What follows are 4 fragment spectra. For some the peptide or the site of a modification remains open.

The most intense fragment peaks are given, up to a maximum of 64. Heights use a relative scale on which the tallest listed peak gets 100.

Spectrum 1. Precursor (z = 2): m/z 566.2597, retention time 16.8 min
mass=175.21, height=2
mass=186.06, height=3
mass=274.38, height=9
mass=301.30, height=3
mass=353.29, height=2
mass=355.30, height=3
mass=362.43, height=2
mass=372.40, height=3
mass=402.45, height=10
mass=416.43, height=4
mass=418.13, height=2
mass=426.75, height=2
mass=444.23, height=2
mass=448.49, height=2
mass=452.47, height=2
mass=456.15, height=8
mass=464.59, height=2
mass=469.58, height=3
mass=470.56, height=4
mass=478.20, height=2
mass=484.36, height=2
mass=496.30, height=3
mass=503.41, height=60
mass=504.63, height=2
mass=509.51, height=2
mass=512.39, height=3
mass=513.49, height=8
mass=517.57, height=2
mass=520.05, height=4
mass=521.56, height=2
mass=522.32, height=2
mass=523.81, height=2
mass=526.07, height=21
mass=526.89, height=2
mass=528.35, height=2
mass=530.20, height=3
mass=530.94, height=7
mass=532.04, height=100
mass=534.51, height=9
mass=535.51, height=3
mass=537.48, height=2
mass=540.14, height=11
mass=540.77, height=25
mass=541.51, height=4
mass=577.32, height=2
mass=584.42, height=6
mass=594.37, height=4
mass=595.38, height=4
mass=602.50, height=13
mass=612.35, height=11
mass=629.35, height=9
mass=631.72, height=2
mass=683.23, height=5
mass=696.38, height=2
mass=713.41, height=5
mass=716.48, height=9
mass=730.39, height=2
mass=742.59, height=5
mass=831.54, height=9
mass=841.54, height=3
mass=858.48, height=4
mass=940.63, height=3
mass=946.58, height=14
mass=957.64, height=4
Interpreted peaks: 175.21 is y1, 186.06 is b2, 274.38 is y2, 301.30 is b3, 402.45 is y3, 503.41 is y4, 512.39 is b5-18, 530.20 is b5, 530.94 is y9^2, 584.42 is y5-18, 602.50 is y5, 612.35 is b6-17, 629.35 is b6, 713.41 is b7-17, 716.48 is y6, 730.39 is b7, 831.54 is y7, 858.48 is b8, 946.58 is y8, 957.64 is b9
Candidates, best first:
#1 ANDDNVTQVR, 0.99
Share of listed intensity explained: 40%
Precursor neutral mass: 1130.505 Da

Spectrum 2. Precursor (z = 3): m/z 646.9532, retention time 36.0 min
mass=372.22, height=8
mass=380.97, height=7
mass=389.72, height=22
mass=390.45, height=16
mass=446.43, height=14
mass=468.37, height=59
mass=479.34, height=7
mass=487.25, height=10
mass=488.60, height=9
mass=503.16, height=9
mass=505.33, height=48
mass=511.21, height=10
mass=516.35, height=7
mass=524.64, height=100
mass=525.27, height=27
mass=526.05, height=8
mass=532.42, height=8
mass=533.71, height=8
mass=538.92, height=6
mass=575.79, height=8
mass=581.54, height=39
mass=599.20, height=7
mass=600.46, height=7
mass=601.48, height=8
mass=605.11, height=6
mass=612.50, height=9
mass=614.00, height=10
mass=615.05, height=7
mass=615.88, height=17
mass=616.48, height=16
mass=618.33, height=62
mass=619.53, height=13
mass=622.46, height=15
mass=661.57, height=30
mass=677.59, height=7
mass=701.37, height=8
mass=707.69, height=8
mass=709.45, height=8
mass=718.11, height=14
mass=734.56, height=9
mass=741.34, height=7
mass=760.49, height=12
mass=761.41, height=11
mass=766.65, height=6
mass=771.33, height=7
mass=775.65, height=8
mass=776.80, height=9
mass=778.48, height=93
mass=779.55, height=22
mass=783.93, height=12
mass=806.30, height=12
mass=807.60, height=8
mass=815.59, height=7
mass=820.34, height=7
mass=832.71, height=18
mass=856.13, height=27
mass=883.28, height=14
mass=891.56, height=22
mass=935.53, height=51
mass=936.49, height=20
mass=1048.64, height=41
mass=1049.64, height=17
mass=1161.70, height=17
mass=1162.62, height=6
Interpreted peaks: 390.45 is y3, 446.43 is y7^2, 468.37 is b7^2, 487.25 is y4-18 or a4, 503.16 is y8^2, 505.33 is y4, 524.64 is b8^2, 581.54 is b9^2, 600.46 is y5-18, 601.48 is y5-17, 618.33 is y5, 661.57 is b10^2, 718.11 is b11^2, 760.49 is y6-18, 766.65 is b12-18^2, 775.65 is b12^2, 778.48 is y6, 779.55 is y6 isotope, 832.71 is b13^2, 883.28 is b14^2, 891.56 is y7, 935.53 is b7, 936.49 is b7 isotope, 1048.64 is b8, 1049.64 is b8 isotope, 1161.70 is b9, 1162.62 is b9 isotope
Candidates, best first:
#1 [+57.0215]-ADRDQYELLC[+57.0215]LDNTR, 0.30
#2 ADRDQYE[+57.0215]LLC[+57.0215]LDNTR, 0.20
#3 AD[+57.0215]RDQYELLC[+57.0215]LDNTR, 0.10
#4 ADRD[+57.0215]QYELLC[+57.0215]LDNTR, 0.10
#5 something else, 0.30
Too few site-determining ions to place the modification firmly.
Precursor neutral mass: 1937.838 Da

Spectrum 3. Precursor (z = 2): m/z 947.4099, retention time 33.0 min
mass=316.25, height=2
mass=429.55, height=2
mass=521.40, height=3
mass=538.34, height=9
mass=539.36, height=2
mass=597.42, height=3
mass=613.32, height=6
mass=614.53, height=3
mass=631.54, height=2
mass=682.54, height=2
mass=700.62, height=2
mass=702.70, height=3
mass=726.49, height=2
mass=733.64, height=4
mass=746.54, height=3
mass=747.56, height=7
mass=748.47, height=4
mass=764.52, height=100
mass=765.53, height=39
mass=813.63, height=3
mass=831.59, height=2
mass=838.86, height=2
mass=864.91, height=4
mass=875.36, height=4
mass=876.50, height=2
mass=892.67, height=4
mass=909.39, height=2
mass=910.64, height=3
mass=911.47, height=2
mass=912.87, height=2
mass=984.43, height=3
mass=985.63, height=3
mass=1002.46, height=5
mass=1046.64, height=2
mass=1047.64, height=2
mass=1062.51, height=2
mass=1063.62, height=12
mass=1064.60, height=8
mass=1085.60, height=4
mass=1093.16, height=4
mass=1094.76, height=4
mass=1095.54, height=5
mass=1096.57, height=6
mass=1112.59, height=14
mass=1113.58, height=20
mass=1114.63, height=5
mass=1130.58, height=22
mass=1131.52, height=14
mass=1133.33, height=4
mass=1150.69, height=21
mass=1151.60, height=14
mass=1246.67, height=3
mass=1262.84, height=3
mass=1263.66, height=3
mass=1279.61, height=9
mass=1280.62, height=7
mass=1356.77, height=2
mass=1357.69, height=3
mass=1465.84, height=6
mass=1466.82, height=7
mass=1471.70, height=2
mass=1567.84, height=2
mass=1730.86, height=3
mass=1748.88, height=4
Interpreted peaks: 429.55 is b4, 521.40 is y4-17, 538.34 is y4, 539.36 is y4 isotope, 597.42 is b5-18, 726.49 is b6-18, 733.64 is y12^2, 746.54 is y6-18, 747.56 is y6-17, 748.47 is y6-17 isotope, 764.52 is y6, 765.53 is y6 isotope, 813.63 is b7-18, 831.59 is b7, 892.67 is y7, 984.43 is b9-18, 1002.46 is b9, 1046.64 is y9-17, 1063.62 is y9, 1064.60 is y9 isotope, 1112.59 is b10-18, 1113.58 is b10-17, 1114.63 is b10-17 isotope, 1130.58 is b10, 1131.52 is b10 isotope, 1150.69 is y10, 1151.60 is y10 isotope, 1279.61 is y11, 1280.62 is y11 isotope, 1356.77 is b12, 1465.84 is y12, 1567.84 is b14-17, 1730.86 is b15-17
Candidates, best first:
#1 ISVEWESNGQPENNYK, 0.90
Share of listed intensity explained: 78%
Precursor neutral mass: 1892.805 Da

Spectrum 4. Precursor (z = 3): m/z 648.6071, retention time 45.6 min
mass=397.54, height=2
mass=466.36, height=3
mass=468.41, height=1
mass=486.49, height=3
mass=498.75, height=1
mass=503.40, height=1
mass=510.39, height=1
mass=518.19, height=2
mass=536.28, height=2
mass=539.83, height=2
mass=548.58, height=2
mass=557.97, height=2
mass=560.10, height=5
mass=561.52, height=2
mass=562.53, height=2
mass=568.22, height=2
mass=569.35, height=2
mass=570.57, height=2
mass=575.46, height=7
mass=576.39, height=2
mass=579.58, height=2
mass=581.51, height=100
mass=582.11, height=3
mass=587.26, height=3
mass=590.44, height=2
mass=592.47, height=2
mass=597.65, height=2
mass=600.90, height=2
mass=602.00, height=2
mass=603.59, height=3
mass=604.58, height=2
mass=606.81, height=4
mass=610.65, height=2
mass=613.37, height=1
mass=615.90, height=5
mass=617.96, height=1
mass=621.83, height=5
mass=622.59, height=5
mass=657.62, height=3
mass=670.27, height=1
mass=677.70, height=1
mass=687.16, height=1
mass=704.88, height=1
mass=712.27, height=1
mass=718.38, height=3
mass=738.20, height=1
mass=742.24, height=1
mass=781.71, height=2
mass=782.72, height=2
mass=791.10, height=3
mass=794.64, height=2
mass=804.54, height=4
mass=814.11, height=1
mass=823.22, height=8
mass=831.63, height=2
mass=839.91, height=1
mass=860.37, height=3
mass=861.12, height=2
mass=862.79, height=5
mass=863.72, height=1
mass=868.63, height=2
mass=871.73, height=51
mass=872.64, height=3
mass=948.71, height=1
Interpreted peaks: 804.54 is y6, 823.22 is y14^2, 871.73 is y15^2
Candidates, best first:
#1 TTPPMLDSDGSFFLYSK + a potassium ion in place of a proton (+37.956 Da) (site open), 0.90
Precursor neutral mass: 1942.799 Da

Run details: The origin of the sample is Homo sapiens. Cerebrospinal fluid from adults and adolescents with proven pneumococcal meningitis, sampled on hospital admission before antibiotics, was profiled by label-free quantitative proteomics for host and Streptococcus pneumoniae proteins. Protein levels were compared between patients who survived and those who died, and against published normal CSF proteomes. Proteolysis: trypsin. Setup: LTQ Orbitrap, CID. The fragment scans are low resolution (about ±0.5 m/z).